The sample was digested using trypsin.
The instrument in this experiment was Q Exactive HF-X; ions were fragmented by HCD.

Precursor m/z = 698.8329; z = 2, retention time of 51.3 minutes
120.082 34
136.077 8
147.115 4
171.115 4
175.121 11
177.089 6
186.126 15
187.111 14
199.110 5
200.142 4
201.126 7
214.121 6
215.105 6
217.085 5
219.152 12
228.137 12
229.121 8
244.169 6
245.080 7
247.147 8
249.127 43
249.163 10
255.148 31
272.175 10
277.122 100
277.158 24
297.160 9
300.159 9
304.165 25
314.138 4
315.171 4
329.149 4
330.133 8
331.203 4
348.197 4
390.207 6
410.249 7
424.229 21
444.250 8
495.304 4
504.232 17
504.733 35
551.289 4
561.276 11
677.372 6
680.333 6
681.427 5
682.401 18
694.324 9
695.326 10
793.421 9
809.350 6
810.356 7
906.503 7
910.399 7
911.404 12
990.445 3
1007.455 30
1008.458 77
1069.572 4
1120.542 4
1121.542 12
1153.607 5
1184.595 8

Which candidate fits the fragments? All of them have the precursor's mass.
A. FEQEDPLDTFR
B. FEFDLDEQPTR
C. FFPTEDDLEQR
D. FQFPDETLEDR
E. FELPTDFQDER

E. The number of matched b and y ions is 3 for A, 3 for B, 1 for C, 1 for D and 10 for E.

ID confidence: 99%
Assigned peaks: imm. F (120.082), y1 (175.121), a2 (249.127), b2 (277.122), y2 (304.165), int PTD (314.138), b3 (390.207), y8^2 (504.232), y5 (694.324), y6 (809.350), y7 (910.399), y8 (1007.455), y9 (1120.542)